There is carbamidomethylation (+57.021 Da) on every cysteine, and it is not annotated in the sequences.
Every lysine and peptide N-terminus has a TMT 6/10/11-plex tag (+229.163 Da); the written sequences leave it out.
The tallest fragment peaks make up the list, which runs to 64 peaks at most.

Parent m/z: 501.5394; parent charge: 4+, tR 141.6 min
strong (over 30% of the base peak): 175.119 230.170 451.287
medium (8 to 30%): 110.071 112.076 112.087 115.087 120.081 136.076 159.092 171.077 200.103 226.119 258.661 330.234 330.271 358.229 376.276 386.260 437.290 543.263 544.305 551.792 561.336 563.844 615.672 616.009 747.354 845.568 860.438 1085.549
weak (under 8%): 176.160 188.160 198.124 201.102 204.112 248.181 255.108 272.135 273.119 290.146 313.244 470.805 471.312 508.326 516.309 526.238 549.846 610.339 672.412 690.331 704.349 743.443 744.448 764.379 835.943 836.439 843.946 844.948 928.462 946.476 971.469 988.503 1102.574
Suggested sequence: QWKPQLGFNRDR (confident)
Formula: C85[13C]8H145N25[15N]2O22
Matched intensity: 59%
Bond coverage: 7 of 11
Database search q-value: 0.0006
Taxon: Mus musculus
Order not shown by the fragments: P4-Q5, G7-R10
Peak identities: 175.12 y1; 290.15 y2; 764.38 y6; 1102.57 y9; 551.79 y9++; 358.23 b1; 544.31 b2; 451.29 b3++; 563.84 b5++; 272.14 y2-H2O; 273.12 y2-NH3; 543.26 y4-NH3; 690.33 y5-NH3; 747.35 y6-NH3; 860.44 y7-NH3; 988.50 y8-NH3; 1085.55 y9-NH3; 330.23 a1; 516.31 a2; 198.12 int PQ-CO; 226.12 int PQ; 112.09 immonium R-NH3; 120.08 immonium F; 159.09 immonium W; 230.17 intact tag

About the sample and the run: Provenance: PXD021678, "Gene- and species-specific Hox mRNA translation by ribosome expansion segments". The sample was prepared from Mus musculus. 4xS1m aptamer RNA affinity pulldown from cryomilled lysates, RNase A elution, reduction/alkylation, trypsin digestion, C18 desalting, TMT 6plex labelling; nano-UPLC C18 180 min gradient, Orbitrap Elite data-dependent top-15 HCD. The sample: strain: C3H/10T1/2; material: cell lysate; extract: 4xS1m aptamer RNA pulldown, RNase A eluate. Enzyme: trypsin. Fragmentation: HCD; instrument: LTQ Orbitrap Elite.